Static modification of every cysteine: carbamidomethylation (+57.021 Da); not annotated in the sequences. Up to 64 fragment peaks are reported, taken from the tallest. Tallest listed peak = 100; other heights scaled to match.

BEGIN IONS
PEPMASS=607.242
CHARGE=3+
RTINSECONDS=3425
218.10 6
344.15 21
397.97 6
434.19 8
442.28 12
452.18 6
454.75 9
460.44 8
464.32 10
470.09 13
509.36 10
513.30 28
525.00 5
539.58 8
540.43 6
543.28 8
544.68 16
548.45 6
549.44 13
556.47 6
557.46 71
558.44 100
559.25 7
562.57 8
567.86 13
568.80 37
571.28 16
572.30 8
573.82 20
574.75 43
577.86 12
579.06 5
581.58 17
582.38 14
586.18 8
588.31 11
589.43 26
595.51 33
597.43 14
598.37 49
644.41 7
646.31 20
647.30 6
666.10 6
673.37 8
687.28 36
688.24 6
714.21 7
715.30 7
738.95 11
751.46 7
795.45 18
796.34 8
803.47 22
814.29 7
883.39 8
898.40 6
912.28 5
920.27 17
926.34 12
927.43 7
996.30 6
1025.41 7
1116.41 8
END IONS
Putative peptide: DVEMGNS[Phospho]VIEENEM[Oxidation]K - 99%
Formula: C69H115N18O33PS2 | Monoisotopic mass: 1818.7053 Da | Matched intensity: 29% | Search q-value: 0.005 | Precursor neutral mass: 1818.704 Da | Order not fixed by the main ion series: D1-V2, G5-N6, S7-V8, E11-K15
Fragment ions: 344.15 -> b3; 454.75 -> y7(2+); 464.32 -> b9-H3PO4(2+); 513.30 -> b9(2+); 568.80 -> b10-H2O(2+); 574.75 -> prec-H3PO4(3+); 577.86 -> b10(2+); 646.31 -> b6; 647.30 -> b6 iso1; 673.37 -> y11(2+); 715.30 -> b7-H3PO4; 738.95 -> y12(2+); 795.45 -> y6; 796.34 -> y6 iso1; 803.47 -> y13(2+); 814.29 -> b8-H3PO4; 912.28 -> b8; 1025.41 -> b9

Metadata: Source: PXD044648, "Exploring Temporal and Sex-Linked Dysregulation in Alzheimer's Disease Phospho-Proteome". The sample was prepared from Mus musculus. Global hippocampal phosphoproteome profiling of the 5XFAD familial Alzheimer's disease mouse model versus wild-type mice across three ages (three, six and nine months) with equal numbers of males and females. These runs belong to the nine-month time point. Sample conditions: material: hippocampus; time: 9 months of age; extract: TiO2-enriched phosphopeptides. The enzyme used for digestion was trypsin. Spectra were recorded on LTQ Orbitrap Elite using CID fragmentation. Low-resolution MS/MS; allow 0.5 m/z on fragment masses.